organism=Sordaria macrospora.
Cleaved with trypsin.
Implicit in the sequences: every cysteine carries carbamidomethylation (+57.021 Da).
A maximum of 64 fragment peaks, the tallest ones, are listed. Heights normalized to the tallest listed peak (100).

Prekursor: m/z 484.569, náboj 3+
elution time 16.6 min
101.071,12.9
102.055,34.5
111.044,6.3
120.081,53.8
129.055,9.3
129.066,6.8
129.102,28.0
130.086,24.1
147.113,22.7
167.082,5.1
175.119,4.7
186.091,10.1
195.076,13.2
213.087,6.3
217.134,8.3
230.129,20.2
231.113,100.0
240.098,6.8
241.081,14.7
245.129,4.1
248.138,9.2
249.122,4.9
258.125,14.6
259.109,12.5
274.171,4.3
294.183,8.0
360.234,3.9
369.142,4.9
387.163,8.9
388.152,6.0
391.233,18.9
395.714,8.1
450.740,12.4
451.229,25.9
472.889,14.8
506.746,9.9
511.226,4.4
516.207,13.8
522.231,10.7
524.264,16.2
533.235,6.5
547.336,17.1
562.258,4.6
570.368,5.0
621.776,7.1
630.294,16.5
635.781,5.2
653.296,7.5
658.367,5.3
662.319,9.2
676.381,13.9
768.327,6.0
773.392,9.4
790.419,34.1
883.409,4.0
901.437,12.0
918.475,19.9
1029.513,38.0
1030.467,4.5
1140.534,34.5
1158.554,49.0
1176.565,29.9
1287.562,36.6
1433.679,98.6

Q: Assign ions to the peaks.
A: y1 +K = 147.113; y2 +F = 294.183; y3 +P = 391.233; y4 +R = 547.336; y4++ = 274.171; y5 +E = 676.381; y6 +N = 790.419; y6++ = 395.714; y7 +Q = 918.475; y8++ +E = 524.264; y9 +E = 1176.565; y10++ +F = 662.319; b10++ = 653.296; y1-H2O = 129.102; y1-NH3 = 130.086; y5-H2O = 658.367; y6-NH3 = 773.392; y7-H2O++ = 450.740; y7-NH3++ = 451.229; y8-H2O = 1029.513; y9-H2O = 1158.554; b2-H2O = 258.125; b2-NH3 = 259.109; b3-H2O = 387.163; b3-NH3 = 388.152; b4-H2O = 516.207; b8-H2O++ = 522.231; b10-H2O = 1287.562; a1 = 101.071; a2 = 248.138; internal-PF-CO = 217.134; internal-PF = 245.129; E immonium = 102.055; F immonium = 120.081

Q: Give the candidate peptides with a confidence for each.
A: QFEEQNERPFK (prob. 0.99)

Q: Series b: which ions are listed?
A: b10.